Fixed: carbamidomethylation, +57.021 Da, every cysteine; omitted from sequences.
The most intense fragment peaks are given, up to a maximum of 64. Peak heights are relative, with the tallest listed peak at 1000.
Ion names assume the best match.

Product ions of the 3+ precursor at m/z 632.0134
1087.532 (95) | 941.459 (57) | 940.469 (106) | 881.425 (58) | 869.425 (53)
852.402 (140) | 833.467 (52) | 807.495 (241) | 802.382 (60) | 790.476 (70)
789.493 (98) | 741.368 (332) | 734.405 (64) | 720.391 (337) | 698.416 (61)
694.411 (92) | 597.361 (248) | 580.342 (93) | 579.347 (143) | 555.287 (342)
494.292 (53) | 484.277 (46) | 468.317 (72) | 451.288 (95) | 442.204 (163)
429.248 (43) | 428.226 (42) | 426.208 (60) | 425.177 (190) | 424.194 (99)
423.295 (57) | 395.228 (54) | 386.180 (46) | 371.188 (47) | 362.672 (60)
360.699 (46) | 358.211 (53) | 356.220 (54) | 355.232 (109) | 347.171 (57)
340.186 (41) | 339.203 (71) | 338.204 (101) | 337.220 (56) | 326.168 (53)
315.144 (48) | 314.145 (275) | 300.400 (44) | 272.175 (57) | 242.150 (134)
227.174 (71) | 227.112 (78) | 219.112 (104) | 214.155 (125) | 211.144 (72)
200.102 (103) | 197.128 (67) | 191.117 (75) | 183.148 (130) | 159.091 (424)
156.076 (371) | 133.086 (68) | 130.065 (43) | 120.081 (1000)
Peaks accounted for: 156.076 y1, 227.112 y2, 314.145 y3, 442.204 y4, 555.287 y5, 741.368 y6, 371.188 y6^2, 869.425 y7, 940.469 y8, 1087.532 y9, 242.150 b2, 355.232 b3, 468.317 b4, 597.361 b5, 694.411 b6, 807.495 b7, 424.194 y4-18, 425.177 y4-17, 362.672 y6-17^2, 852.402 y7-17, 426.208 y7-18^2, 337.220 b3-18, 338.204 b3-17, 451.288 b4-17, 579.347 b5-18, 789.493 b7-18, 790.476 b7-17, 214.155 a2, 183.148 int. PI-28, 191.117 int. FA-28, 200.102 int. AQ, 211.144 int. PI, 219.112 int. FA, 227.174 int. IL, 315.144 int. QW, 340.186 int. IEP, 347.171 int. FAQ, 356.220 int. LIE, 358.211 int. PIF, 386.180 int. AQW, 428.226 int. QWI, 429.248 int. PIFA, 120.081 immonium F, 159.091 immonium W
Putative IDs: {"QILIEPIFAQWIQSAH": "near certain"}
PTMs: none | Explained intensity: 82% | Backbone bonds with an ion: 14 of 15 | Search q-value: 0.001 | Neutral mass: 1893.018 Da | Peptide ends: one end was not made by the enzyme | Stretches of unproven order: Q1-I2

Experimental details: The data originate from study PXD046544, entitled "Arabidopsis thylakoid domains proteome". Sample source (organism): Arabidopsis thaliana. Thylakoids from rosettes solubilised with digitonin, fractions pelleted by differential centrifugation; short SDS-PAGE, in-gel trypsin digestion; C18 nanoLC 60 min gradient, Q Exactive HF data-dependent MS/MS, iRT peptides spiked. The sample: strain: Col-0; genotype: wild type; material: thylakoid stroma lamellae fraction. The enzyme used for digestion was trypsin. The peptide ions were fragmented by HCD.